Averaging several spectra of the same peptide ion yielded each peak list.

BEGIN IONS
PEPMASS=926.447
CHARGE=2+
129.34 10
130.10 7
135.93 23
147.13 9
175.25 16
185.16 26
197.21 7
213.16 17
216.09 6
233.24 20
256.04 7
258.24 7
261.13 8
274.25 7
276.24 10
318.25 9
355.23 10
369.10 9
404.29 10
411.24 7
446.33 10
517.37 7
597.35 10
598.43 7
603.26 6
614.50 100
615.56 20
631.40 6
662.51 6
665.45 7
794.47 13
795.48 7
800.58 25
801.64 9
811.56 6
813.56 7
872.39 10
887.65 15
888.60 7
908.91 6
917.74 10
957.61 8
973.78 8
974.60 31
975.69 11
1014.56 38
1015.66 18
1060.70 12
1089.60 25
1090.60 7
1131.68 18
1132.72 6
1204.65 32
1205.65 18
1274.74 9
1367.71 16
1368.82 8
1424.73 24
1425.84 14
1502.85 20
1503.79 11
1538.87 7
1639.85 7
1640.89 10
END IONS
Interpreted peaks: 175.25 y1; 276.24 y2; 404.29 y3; 517.37 y4; 614.50 y5; 800.58 y6; 887.65 y7; 974.60 y8; 1089.60 y9; 1204.65 y10; 1367.71 y11; 1424.73 y12; 1538.87 y13; 1639.85 y14; 213.16 b2; 258.24 y2-H2O; 597.35 y5-NH3; 957.61 y8-NH3; 811.56 y14-H2O²⁺; 411.24 b4-NH3; 631.40 b6-NH3; 185.16 a2; 917.74 prec-H2O²⁺; 615.56 y5 isotope; 801.64 y6 isotope; 888.60 y7 isotope; 975.69 y8 isotope; 1090.60 y9 isotope; 1205.65 y10 isotope; 1368.82 y11 isotope; 1425.84 y12 isotope
Suggested sequence: VLTNGYDDSSWPLQTR (prob. 0.99)
Molecular formula: C81H122N22O28 | Monoisotopic mass: 1850.8799 Da | Share of listed intensity explained: 59% | Bond coverage: 14 of 15

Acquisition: Organism: Zea mays. Precursor fragmentation: HCD. Fragment tolerance: 0.5 m/z.